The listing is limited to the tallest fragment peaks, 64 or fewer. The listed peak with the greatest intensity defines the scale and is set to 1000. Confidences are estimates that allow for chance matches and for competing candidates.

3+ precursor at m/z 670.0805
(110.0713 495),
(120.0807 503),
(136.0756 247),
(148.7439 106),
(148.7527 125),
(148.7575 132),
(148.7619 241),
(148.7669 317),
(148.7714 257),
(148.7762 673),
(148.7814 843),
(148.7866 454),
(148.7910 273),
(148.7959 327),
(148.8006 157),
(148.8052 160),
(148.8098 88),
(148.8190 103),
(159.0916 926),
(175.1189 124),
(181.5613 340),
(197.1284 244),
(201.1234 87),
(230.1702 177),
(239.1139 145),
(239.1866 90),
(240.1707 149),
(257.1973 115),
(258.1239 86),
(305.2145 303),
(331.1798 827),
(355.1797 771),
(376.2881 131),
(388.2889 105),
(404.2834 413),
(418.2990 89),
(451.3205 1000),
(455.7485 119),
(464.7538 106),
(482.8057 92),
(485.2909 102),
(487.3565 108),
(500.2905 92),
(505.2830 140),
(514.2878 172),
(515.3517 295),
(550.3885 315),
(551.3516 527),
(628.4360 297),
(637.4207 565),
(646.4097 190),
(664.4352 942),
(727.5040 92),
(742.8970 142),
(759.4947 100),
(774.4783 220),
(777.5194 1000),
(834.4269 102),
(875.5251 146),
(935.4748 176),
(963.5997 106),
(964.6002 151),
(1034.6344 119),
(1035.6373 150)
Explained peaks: y1 +K[TMTpro] = 451.3205, y2 +V = 550.3885, y3 +S = 637.4207, y4 +H = 774.4783, y5 +T = 875.5251, b1 +[TMTpro]-V = 404.2834, b2 +F = 551.3516, b3 +L = 664.4352, b4 +I = 777.5194, b5 +W = 963.5997, b6 +A = 1034.6344, a1 = 376.2881, internal VT = 201.1234, internal TH = 239.1139, internal WA = 258.1239, imm(H) = 110.0713, imm(F) = 120.0807, imm(W) = 159.0916, whole tag = 305.2145, b6 iso1 = 1035.6373
Peptide candidates:
#1 [TMTpro]-VFLIWAVTHSVK[TMTpro] (0.99)
Calculated monoisotopic mass: 2007.2166 Da
Precursor mass error: +1.5 ppm
Cleavages seen: 11 of 11
Taxon: Homo sapiens
Precursor neutral mass: 2007.220 Da
Residues whose order the peaks leave open: none

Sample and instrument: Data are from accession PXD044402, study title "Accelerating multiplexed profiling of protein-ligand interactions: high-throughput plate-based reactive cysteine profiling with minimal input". This sample is of Homo sapiens origin. Experimental condition: strain: HEK293T; material: cell lysate; extract: DBIA-labelled cysteine peptides, streptavidin enrichment. Proteolytic enzyme: trypsin. Acquisition details: instrument Orbitrap Eclipse, fragmentation HCD.